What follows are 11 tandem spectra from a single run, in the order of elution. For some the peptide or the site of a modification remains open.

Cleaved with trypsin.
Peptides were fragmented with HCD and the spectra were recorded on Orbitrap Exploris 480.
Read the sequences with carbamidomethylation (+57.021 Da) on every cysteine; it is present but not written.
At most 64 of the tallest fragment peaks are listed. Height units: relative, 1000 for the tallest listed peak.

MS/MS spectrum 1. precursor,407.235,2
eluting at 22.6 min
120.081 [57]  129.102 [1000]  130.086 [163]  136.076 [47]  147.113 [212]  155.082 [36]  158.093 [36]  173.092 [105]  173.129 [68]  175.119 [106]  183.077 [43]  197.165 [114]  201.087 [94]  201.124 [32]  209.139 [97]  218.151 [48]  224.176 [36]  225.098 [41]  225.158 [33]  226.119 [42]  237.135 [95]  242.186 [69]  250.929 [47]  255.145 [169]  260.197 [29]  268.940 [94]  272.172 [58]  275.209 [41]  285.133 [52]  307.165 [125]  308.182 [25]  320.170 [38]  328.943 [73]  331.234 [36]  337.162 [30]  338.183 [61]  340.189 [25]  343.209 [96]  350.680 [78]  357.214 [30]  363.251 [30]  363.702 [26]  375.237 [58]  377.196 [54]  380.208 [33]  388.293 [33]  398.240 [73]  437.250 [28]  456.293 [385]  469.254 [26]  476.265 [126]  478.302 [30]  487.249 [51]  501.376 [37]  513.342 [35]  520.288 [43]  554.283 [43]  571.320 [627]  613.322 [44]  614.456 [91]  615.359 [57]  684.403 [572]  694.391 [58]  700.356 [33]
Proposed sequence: HVVM[Oxidation]ALK - probable
Monoisotopic mass: 812.4578 Da; Explained intensity: 29%; Neutral mass: 812.455 Da; Residues whose order the peaks leave open: H1-V2, V3-M4
Ions assigned:
129.10  y1-H2O
130.09  y1-NH3
147.11  y1
209.14  a2
237.14  b2
242.19  y2-H2O
260.20  y2
331.23  y3
375.24  precursor-CH4SO 2+
513.34  y5-CH4SO

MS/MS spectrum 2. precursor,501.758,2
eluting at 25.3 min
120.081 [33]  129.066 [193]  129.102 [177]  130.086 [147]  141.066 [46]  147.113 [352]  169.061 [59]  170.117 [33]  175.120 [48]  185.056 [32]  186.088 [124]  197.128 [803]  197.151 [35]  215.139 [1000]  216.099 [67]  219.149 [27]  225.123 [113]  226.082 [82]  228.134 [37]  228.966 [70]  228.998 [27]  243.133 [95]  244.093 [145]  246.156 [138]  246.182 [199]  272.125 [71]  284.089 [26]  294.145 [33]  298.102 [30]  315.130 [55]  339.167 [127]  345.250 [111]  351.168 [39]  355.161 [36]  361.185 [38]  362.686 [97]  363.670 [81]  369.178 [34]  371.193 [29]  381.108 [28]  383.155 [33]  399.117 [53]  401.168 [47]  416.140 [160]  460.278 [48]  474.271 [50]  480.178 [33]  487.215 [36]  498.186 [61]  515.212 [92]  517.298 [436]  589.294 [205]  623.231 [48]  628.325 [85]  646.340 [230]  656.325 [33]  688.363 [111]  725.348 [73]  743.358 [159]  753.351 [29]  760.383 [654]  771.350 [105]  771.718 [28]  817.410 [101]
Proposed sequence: EINEGDVVK - confident
Monoisotopic mass: 1001.5029 Da; Explained intensity: 58%; Neutral mass: 1001.501 Da; Residues whose order the peaks leave open: E1-I2
Ions assigned:
129.10  y1-H2O
130.09  y1-NH3
147.11  y1
215.14  a2
216.10  int(NE-CO)
225.12  b2-H2O
226.08  int(NE-H2O)
228.13  int(IN)
243.13  b2
244.09  int(NE)
246.18  y2
272.13  int(GDV)
339.17  b3-H2O
345.25  y3
371.19  int(GDVV)
401.17  int(EGDV)
416.14  int(NEGD)
460.28  y4
517.30  y5
628.33  y6-H2O
646.34  y6
743.36  y7-NH3
760.38  y7

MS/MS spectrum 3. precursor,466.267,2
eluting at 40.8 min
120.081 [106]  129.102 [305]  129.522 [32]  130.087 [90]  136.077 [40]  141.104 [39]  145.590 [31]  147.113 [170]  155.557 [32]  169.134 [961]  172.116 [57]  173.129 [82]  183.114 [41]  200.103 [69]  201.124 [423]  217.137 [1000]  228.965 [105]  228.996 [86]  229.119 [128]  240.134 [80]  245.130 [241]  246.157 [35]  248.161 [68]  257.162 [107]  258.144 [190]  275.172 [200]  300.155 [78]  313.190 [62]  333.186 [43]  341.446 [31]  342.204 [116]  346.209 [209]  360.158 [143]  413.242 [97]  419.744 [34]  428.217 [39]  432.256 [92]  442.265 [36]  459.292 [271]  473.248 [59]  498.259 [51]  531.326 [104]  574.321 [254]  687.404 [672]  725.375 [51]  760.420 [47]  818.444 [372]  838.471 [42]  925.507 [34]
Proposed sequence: IMIDLAQK - confident
Monoisotopic mass: 930.5208 Da; Explained intensity: 69%; Neutral mass: 930.519 Da; Residues whose order the peaks leave open: none
Ions assigned:
129.10  y1-H2O
130.09  y1-NH3
147.11  y1
200.10  int(AQ)
201.12  int(ID-CO)
217.14  a2
229.12  int(ID)
245.13  b2
257.16  y2-H2O
258.14  y2-NH3
275.17  y2
300.16  int(DLA)
342.20  int(IDL)
346.21  y3
360.16  int(MID)
413.24  int(IDLA)
428.22  int(DLAQ)
442.27  y4-NH3
459.29  y4
473.25  b4
574.32  y5
687.40  y6
818.44  y7

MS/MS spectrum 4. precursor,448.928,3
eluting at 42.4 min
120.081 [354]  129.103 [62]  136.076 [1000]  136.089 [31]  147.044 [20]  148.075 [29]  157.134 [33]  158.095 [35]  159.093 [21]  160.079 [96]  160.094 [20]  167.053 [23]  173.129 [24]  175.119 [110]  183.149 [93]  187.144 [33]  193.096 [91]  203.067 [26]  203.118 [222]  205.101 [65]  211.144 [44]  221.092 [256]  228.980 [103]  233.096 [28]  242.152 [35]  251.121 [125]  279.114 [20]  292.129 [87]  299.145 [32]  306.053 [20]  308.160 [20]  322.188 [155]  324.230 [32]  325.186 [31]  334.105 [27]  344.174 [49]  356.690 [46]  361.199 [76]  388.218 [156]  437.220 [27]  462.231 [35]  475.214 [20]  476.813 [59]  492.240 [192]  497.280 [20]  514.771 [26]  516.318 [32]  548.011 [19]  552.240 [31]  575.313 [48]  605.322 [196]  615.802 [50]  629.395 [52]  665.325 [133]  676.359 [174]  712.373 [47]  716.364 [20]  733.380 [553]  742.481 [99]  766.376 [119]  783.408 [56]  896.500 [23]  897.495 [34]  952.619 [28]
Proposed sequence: FMNPILLKPSGK - confident
Monoisotopic mass: 1343.7635 Da; Explained intensity: 17%; Neutral mass: 1343.762 Da; Residues whose order the peaks leave open: F1-M2, P4-I5, P9-K12
Ions assigned:
120.08  imm. F
129.10  y1-H2O
251.12  a2
279.11  b2
388.22  y4
476.81  y9 2+
516.32  y5
629.40  y6
742.48  y7
952.62  y9
Probably mixed in: LSDMLAHLESAR/3 at m/z 448.23, with y1 175.12, y4 462.23, y5 575.31, y6 712.37, y7 783.41

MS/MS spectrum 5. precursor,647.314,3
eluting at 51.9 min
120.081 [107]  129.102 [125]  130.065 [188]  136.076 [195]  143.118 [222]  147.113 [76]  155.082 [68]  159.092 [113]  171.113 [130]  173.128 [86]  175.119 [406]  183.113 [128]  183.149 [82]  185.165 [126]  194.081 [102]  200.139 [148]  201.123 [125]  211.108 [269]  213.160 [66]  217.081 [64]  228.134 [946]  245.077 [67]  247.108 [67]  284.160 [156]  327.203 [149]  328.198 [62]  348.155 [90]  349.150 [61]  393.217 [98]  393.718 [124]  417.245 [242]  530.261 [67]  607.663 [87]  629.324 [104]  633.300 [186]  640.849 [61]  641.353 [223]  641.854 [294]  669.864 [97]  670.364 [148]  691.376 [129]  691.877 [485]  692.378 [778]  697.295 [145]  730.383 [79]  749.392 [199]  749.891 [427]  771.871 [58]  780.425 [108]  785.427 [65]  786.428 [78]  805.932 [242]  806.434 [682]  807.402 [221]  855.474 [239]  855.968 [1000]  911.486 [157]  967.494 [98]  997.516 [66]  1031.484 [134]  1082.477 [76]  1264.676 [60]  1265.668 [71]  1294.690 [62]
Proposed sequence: GVM[Oxidation]REDIVDLVPDYM[Oxidation]R - possible
Neutral mass: 1938.920 Da
Ions assigned:
129.10  a2
136.08  imm. Y
175.12  y1
349.15  y5 2+
633.30  y5-CH4SO
697.30  y5
1031.48  b9

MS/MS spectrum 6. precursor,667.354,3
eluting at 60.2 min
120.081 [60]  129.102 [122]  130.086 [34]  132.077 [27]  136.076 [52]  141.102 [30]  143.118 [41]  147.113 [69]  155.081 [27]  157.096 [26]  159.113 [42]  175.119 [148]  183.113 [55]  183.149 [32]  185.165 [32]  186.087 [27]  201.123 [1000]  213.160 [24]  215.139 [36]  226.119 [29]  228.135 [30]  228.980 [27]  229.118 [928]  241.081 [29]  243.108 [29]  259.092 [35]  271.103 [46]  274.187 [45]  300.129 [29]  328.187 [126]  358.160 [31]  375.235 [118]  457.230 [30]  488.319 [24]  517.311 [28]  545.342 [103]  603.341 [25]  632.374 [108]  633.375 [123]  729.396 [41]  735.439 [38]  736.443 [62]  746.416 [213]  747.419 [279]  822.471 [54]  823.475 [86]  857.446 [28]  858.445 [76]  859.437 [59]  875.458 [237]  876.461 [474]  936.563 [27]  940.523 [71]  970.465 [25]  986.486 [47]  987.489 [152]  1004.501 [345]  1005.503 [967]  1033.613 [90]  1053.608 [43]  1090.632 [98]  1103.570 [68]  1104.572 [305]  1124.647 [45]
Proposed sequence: GVSVAESM[Oxidation]VALTLVDHSLR - probable
Monoisotopic mass: 1999.0408 Da; Explained intensity: 8%; Neutral mass: 1999.040 Da; Residues whose order the peaks leave open: G1-V2, S3-E6, S7-V9, T12-H16, S17-L18
Ions assigned:
129.10  a2
157.10  b2
175.12  y1
226.12  b3-H2O
375.24  y3
729.40  y13 2+
940.52  y8
1053.61  y9
1124.65  y10

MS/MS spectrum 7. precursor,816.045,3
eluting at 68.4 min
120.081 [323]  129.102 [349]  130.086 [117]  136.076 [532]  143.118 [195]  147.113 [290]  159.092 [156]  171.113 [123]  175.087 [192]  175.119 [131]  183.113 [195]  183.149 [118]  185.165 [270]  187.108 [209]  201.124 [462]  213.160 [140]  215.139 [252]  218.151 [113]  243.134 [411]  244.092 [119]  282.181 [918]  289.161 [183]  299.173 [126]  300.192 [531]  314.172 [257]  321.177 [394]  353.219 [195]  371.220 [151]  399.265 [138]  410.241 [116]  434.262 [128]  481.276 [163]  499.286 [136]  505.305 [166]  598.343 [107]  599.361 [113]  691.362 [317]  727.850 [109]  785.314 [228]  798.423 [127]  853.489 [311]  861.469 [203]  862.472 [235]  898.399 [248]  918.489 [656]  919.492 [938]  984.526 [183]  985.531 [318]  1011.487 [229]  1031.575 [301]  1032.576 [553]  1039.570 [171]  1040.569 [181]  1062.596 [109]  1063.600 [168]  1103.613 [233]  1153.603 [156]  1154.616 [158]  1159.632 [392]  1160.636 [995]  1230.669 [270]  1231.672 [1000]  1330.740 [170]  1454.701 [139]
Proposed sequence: EVENFMELGADTVILHEDDNR - probable
Monoisotopic mass: 2445.1118 Da; Explained intensity: 12%; Neutral mass: 2445.113 Da; Residues whose order the peaks leave open: E1-L8, G9-V13, H16-D19
Ions assigned:
120.08  imm. F
175.12  y1
201.12  a2
289.16  y2
727.85  y13 2+
785.31  y6
898.40  y7
1011.49  y8
1454.70  y13

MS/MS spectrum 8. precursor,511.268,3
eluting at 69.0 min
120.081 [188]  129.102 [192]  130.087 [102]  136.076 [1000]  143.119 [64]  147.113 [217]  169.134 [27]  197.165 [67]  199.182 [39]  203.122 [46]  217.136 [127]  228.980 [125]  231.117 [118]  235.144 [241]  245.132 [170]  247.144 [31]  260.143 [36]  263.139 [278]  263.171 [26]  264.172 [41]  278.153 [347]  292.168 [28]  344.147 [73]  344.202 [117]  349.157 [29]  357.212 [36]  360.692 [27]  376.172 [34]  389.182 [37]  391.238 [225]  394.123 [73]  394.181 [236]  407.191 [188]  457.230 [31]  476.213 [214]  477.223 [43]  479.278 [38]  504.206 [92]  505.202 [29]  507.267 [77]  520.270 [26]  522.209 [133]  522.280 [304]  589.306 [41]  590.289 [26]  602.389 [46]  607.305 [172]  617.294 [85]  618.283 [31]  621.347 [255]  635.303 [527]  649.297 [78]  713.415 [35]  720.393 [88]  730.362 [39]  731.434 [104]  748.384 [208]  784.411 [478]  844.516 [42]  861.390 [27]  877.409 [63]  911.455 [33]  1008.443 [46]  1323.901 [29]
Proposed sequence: KYDDLIYVMLMK - confident
Monoisotopic mass: 1530.7826 Da; Explained intensity: 79%; Neutral mass: 1530.782 Da; Residues whose order the peaks leave open: K1-Y2, D4-L5
Ions assigned:
129.10  y1-H2O
130.09  y1-NH3
136.08  imm. Y
147.11  y1
203.12  int(VM-CO)
217.14  int(ML-CO)
231.12  int(VM)
235.14  int(YV-CO)
245.13  int(ML)
260.14  y2-H2O
263.14  int(YV)
264.17  a2
278.15  y2
292.17  b2
344.15  int(DDL)
344.20  int(VML)
376.17  int(MLM)
389.18  b3-H2O
391.24  y3
394.12  int(YDD)
394.18  int(YVM)
407.19  b3
457.23  int(DDLI)
504.21  b4-H2O
505.20  b4-NH3
507.27  int(IYVM)
522.28  y4
607.31  a5
617.29  b5-H2O
618.28  b5-NH3
621.35  y5
635.30  b5
720.39  a6
748.38  b6
784.41  y6
911.46  b7

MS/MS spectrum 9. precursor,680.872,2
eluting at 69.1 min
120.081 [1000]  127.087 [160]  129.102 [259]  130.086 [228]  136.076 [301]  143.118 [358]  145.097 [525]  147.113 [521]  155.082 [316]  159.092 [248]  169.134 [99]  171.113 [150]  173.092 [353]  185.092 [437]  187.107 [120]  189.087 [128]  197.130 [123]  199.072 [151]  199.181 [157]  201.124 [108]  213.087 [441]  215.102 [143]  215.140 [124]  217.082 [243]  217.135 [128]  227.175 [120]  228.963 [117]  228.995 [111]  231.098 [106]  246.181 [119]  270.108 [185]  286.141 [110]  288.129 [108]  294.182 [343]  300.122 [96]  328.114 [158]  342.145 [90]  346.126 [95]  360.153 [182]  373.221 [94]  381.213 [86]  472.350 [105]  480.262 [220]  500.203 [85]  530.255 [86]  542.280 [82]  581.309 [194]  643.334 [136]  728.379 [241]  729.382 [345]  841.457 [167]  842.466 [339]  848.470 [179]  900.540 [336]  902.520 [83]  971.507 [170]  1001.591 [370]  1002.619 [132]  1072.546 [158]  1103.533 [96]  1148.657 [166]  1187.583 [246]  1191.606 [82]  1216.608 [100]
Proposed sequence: DPFTGEEILLVK - confident
Monoisotopic mass: 1359.7286 Da; Explained intensity: 33%; Neutral mass: 1359.729 Da; Residues whose order the peaks leave open: D1-P2, G5-I8
Ions assigned:
120.08  imm. F
129.10  y1-H2O
130.09  y1-NH3
147.11  y1
185.09  a2
213.09  b2
246.18  y2
342.15  b3-H2O
360.15  b3
472.35  y4
900.54  y8
1001.59  y9
1148.66  y10

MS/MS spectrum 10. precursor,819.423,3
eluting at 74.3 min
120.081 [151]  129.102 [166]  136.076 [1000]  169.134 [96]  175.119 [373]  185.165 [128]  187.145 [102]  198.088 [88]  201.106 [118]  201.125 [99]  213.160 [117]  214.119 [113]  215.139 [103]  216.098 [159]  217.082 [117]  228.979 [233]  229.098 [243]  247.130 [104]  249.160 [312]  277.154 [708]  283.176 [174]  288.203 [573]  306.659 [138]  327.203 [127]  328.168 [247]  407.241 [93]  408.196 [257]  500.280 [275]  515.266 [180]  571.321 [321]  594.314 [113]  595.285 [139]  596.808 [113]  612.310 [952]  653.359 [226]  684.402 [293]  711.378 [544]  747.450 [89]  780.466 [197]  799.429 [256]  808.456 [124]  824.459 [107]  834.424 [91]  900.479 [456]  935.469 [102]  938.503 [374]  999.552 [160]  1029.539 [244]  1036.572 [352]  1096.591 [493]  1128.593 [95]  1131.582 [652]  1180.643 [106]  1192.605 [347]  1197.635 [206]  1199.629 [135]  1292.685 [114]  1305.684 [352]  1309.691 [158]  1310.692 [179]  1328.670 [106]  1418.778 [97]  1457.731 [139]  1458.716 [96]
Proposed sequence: ELLHTITLDYEEVTDIAPDIR - confident
Monoisotopic mass: 2455.2482 Da; Explained intensity: 37%; Neutral mass: 2455.247 Da; Residues whose order the peaks leave open: E1-T7, L8-D9, P18-D19
Ions assigned:
136.08  imm. Y
175.12  y1
215.14  a2
277.15  y5-H2O 2+
288.20  y2
500.28  y4
571.32  y5
684.40  y6
780.47  a7
799.43  y7
808.46  b7
900.48  y8
999.55  y9
1036.57  b9
1128.59  y10
1199.63  b10
1328.67  b11
1457.73  b12

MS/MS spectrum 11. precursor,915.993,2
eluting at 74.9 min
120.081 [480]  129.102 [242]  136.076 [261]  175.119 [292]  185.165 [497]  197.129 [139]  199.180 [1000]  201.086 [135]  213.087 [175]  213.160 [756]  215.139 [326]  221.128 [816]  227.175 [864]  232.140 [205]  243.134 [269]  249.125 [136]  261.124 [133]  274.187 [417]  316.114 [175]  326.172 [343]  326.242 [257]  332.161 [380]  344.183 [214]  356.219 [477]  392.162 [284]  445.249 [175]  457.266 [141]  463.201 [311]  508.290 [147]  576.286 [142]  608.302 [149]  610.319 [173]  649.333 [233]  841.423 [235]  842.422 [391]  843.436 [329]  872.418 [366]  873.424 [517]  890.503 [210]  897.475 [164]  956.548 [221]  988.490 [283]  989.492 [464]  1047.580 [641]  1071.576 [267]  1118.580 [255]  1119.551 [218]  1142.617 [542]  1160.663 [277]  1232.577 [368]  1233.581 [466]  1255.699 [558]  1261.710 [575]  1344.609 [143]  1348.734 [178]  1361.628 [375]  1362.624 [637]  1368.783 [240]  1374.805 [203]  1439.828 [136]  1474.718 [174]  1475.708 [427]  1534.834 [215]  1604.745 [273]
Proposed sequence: MPYAIIADINVLSSAPR - probable
Monoisotopic mass: 1829.9710 Da; Explained intensity: 15%; Neutral mass: 1829.971 Da; Residues whose order the peaks leave open: M1-Y3, I9-P16
Ions assigned:
136.08  imm. Y
175.12  y1
392.16  b3
463.20  b4
576.29  b5
956.55  y9
1071.58  y10
1142.62  y11
1255.70  y12
1368.78  y13
1439.83  y14